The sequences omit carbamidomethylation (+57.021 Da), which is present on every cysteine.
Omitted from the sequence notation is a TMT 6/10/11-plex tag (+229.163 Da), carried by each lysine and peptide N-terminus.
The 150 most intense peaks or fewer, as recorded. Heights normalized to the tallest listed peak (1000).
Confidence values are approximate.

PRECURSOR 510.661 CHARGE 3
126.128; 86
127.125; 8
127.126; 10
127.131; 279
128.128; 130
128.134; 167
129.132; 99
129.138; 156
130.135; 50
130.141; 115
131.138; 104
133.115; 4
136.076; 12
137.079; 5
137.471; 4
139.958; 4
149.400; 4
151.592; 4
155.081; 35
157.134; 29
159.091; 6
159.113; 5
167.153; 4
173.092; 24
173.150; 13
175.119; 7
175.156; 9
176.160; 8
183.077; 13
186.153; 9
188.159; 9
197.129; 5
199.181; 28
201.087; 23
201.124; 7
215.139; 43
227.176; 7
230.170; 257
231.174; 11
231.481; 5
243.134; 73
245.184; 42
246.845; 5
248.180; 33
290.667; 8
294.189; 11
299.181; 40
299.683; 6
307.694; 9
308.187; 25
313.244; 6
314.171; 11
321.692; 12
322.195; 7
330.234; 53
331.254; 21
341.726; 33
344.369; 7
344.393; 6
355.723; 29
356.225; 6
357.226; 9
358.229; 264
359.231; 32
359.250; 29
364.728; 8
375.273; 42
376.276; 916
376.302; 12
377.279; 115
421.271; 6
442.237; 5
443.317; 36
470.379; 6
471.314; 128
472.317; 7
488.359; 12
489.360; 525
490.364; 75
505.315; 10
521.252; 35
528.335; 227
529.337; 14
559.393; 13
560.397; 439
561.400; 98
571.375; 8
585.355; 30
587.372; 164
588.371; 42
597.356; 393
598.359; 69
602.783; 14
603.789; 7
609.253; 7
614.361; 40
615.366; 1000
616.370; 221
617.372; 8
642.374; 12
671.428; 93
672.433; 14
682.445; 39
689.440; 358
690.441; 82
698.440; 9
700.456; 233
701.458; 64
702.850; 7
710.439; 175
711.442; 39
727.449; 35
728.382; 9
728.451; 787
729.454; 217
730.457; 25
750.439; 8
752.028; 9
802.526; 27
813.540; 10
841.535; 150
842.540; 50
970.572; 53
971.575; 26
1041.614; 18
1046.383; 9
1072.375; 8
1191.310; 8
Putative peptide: QLGSLIEALK
P(correct): 99%
Modifications: only the fixed ones
Chemical formula: C64[13C]8H126N14[15N]2O19
Calculated mass: 1528.9594 Da
Share of listed intensity explained: 91%
Cleavages seen: 9 of 9
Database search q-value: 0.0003
Source protein: E3 ubiquitin-protein ligase TRIM38 (TRIM38, O00635)
Protein positions: 76-85
Protein's organism: Homo sapiens
Observed mass: 1528.961 Da
Order not shown by the fragments: none
Peak assignments: reporter (126.13) | reporter (127.13) | reporter (127.13) | reporter (127.13) | reporter (128.13) | reporter (128.13) | reporter (129.13) | reporter (129.14) | reporter (130.14) | reporter (130.14) | reporter (131.14) | int(EA-CO) (173.09) | int(EA-H2O) (183.08) | int(LI-CO) (199.18) | int(EA) (201.09) | int(SL) (201.12) | int(IE-CO) (215.14) | int(LI) (227.18) | intact tag (230.17) | intact tag 13C (231.17) | int(IE) (243.13) | y2++ (245.18) | int(IEA) (314.17) | a1 (330.23) | b1 (358.23) | b1 13C (359.23) | y1-NH3 (359.25) | y1 (376.28) | y1 13C (377.28) | a2 (443.32) | b2 (471.31) | b2 13C (472.32) | y2 (489.36) | y2 13C (490.36) | b3 (528.34) | b3 13C (529.34) | y3 (560.40) | y3 13C (561.40) | a4 (587.37) | a4 13C (588.37) | b4-H2O (597.36) | b4-H2O 13C (598.36) | b4 (615.37) | b4 13C (616.37) | b4 13C2 (617.37) | y4-H2O (671.43) | y4-H2O 13C (672.43) | y4 (689.44) | y4 13C (690.44) | a5 (700.46) | a5 13C (701.46) | b5-H2O (710.44) | b5-H2O 13C (711.44) | b5 (728.45) | b5 13C (729.45) | b5 13C2 (730.46) | y5 (802.53) | a6 (813.54) | b6 (841.54) | b6 13C (842.54) | b7 (970.57) | b7 13C (971.58) | b8 (1041.61)

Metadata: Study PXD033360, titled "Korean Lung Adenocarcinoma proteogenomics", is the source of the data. Sample organism: Homo sapiens. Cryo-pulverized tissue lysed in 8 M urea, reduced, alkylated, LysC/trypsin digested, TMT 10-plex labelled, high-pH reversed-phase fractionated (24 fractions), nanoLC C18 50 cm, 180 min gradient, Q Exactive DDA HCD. The sample: material: lung tissue; clinical group: never-smoker lung adenocarcinoma without EGFR or ALK alteration; extract: tryptic peptides, high-pH reversed-phase fraction, global proteome; fraction: 22. The digest was prepared with trypsin. Tandem mass spectra were obtained on Q Exactive by means of HCD fragmentation.